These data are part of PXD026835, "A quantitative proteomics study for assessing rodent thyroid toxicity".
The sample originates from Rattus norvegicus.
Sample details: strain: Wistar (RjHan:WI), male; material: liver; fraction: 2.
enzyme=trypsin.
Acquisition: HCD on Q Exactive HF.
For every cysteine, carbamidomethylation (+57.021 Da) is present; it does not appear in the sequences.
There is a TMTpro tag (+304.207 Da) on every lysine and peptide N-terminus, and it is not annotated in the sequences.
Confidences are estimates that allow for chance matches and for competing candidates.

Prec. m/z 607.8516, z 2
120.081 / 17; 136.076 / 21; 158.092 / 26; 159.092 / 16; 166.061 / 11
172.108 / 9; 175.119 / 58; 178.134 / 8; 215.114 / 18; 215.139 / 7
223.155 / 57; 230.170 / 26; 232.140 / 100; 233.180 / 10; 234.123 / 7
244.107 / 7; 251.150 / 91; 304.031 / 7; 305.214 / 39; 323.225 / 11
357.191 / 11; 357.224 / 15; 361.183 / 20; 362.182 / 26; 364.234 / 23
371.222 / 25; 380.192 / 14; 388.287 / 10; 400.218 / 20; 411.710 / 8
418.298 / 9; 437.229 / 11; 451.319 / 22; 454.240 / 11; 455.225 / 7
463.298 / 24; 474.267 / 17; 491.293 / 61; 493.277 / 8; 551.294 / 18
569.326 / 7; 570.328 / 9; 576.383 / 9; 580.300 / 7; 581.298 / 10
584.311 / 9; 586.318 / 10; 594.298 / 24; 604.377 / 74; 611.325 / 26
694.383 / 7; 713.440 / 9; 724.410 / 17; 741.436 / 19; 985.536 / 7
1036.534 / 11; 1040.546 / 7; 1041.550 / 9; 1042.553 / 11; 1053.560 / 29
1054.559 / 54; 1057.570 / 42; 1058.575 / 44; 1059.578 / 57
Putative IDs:
1. WIHIEGR | 0.99
Mods: only the fixed ones
Calculated mass: 1213.6892 Da
Precursor error: -0.5 ppm
Intensity explained: 45%
Backbone bonds with an ion: 6 of 6
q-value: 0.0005
Observed mass: 1213.689 Da
Interpreted peaks: 158.092: y1-17, 159.092: imm. W, 175.119: y1, 215.114: y2-17, 232.140: y2, 305.214: whole tag, 361.183: y3, 362.182: internal HIE-18, 364.234: internal IHI, 380.192: internal HIE, 463.298: a1, 474.267: y4, 491.293: b1, 493.277: internal IHIE, 576.383: a2, 594.298: y5-17, 604.377: b2, 611.325: y5, 713.440: a3, 724.410: y6, 741.436: b3